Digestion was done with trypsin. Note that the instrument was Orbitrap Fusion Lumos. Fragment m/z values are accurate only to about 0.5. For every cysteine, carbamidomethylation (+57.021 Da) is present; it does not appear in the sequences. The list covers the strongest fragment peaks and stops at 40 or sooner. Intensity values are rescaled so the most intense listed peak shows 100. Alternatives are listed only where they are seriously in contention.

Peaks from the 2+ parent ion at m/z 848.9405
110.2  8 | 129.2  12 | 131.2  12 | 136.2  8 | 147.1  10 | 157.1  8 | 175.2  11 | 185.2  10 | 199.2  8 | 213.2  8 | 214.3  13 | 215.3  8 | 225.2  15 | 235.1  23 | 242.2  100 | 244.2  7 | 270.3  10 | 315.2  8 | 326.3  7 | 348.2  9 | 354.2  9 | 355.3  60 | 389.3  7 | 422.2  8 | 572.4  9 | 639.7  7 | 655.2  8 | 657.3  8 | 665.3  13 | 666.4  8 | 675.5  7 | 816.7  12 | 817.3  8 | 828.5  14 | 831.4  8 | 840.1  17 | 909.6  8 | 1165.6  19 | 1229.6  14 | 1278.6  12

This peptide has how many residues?
15 amino acid residues.

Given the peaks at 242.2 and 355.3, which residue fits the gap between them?
The separation is 113.1, consistent with leucine or isoleucine (L/I) at residue mass 113.1.

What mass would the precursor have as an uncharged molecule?
Computed: 1695.866 Da. Method: (m/z − 1.00728) × 2.

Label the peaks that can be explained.
| m/z | ion |
|---|---|
| 242.2 | b2 |
| 355.3 | b3 |
| 840.1 | prec-18(2+) |
| 225.2 | b2-17 |
| 828.5 | y7 |
| 1229.6 | y11 |
| 665.3 | y6 |
| 214.3 | a2 |
| 129.2 | y1-18 |
| 147.1 | y1 |
| 136.2 | Y immonium |
| 422.2 | y3 |

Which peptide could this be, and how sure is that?
1) IQLIGGTWYGGEM(ox)KK, very high

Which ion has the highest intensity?
m/z 242.2: b2, the first 2 residues (IQ), charge 1+.